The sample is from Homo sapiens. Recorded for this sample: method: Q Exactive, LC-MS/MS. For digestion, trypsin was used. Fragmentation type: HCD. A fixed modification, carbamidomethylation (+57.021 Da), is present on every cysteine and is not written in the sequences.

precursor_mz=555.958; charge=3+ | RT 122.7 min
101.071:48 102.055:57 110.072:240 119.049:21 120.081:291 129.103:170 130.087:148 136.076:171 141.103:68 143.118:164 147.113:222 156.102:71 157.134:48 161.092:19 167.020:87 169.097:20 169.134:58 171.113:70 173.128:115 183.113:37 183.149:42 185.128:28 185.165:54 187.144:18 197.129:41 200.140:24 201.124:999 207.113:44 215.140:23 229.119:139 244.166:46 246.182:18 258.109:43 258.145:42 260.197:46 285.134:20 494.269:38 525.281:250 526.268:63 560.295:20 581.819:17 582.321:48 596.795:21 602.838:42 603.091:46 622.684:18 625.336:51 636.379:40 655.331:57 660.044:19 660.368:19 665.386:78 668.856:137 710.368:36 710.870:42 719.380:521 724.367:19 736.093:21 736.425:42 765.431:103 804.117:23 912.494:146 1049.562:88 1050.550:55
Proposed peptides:
* DITSSIHFEAYRVK (almost certain, 99%)
Mods: none
Theoretical neutral mass: 1664.8522 Da
Bond coverage: 10 of 13
Protein match: Septin-9 (SEPTIN9, Q9UHD8)
Residues: 550-563
Measured neutral mass: 1664.852 Da
Order not fixed by the main ion series: D1-I2, A10-R12
Fragment assignments: 147.113 -> y1, 246.182 -> y2, 636.379 -> y5, 765.431 -> y6, 912.494 -> y7, 1049.562 -> y8, 525.281 -> y8++, 581.819 -> y9++, 625.336 -> y10++, 668.856 -> y11++, 719.380 -> y12++, 229.119 -> b2, 129.103 -> y1-H2O, 130.087 -> y1-NH3, 710.368 -> y12-H2O++, 710.870 -> y12-NH3++, 201.124 -> a2, 187.144 -> int(IT-CO), 197.129 -> int(IT-H2O), 215.140 -> int(IT), 285.134 -> int(HF), 102.055 -> E immonium, 110.072 -> H immonium, 120.081 -> F immonium, 136.076 -> Y immonium